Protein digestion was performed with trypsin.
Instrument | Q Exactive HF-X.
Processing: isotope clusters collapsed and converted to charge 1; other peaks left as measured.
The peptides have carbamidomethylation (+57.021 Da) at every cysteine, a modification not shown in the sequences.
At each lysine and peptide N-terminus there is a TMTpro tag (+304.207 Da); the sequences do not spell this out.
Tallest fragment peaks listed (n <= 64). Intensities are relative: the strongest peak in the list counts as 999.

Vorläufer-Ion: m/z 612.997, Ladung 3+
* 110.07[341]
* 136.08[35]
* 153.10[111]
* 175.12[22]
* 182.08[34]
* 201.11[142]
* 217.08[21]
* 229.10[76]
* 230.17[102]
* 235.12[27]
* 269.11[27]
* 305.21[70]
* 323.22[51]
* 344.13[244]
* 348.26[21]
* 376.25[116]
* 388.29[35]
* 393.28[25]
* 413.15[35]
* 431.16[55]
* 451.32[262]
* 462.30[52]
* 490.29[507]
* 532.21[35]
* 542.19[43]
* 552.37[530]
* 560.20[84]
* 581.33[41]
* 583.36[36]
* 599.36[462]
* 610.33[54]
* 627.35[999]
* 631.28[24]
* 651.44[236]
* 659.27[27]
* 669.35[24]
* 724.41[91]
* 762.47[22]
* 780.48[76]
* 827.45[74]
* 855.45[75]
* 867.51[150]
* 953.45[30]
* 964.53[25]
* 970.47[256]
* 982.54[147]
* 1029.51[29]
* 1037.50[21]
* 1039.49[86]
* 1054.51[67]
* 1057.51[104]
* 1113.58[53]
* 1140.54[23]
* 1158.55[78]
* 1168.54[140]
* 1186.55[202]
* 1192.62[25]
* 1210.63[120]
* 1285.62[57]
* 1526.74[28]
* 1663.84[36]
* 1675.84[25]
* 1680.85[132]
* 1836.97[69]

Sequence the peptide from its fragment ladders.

The precursor at m/z 612.997 with charge 3+ has a neutral mass of 1835.969 Da.

y ladder as read from the C-terminus, with water plus a proton (19.018) as the base:
y1 451.32: +432.30 = K(+304.21)
y2 552.37: +101.05 = T
y3 651.44: +99.07 = V
y4 780.48: +129.04 = E
y5 867.51: +87.03 = S
y6 982.54: +115.03 = D
y7 1113.58: +131.04 = M
y8 1210.63: +97.05 = P
Remainder from the last y ion to MH+: 626.35 = an open gap

In the b series, reading runs from the N-terminus and begins at a proton (1.007):
b1 376.25: +375.24 = A with the terminal +304.21
b2 490.29: +114.04 = N
b3 627.35: +137.06 = H
b4 724.41: +97.06 = P
b5 855.45: +131.04 = M
b6 970.47: +115.02 = D
b7 1057.51: +87.04 = S
b8 1186.55: +129.04 = E
b9 1285.62: +99.07 = V
MH+ minus water minus the last b ion: 533.35 = a gap that fits K(+304.21) + T (order open)

The peptide that matches is ANHPMDSEVTK, with a calculated mass of 1835.970 Da.

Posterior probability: 0.99
What each peak is:
| m/z | ion |
|---|---|
| 451.32 | y1 |
| 552.37 | y2 |
| 651.44 | y3 |
| 780.48 | y4 |
| 867.51 | y5 |
| 982.54 | y6 |
| 1113.58 | y7 |
| 1210.63 | y8 |
| 376.25 | b1 |
| 490.29 | b2 |
| 627.35 | b3 |
| 724.41 | b4 |
| 855.45 | b5 |
| 970.47 | b6 |
| 1057.51 | b7 |
| 1186.55 | b8 |
| 1285.62 | b9 |
| 762.47 | y4-H2O |
| 964.53 | y6-H2O |
| 1192.62 | y8-H2O |
| 610.33 | b3-NH3 |
| 953.45 | b6-NH3 |
| 1039.49 | b7-H2O |
| 1168.54 | b8-H2O |
| 348.26 | a1 |
| 462.30 | a2 |
| 599.36 | a3 |
| 827.45 | a5 |
| 1029.51 | a7 |
| 1158.55 | a8 |
| 1836.97 | prec |
| 201.11 | internal PM-CO |
| 217.08 | internal SE |
| 229.10 | internal PM |
| 235.12 | internal HP |
| 344.13 | internal PMD |
| 431.16 | internal PMDS |
| 560.20 | internal PMDSE |
| 659.27 | internal PMDSEV |
| 110.07 | imm. H |
| 305.21 | cleaved tag |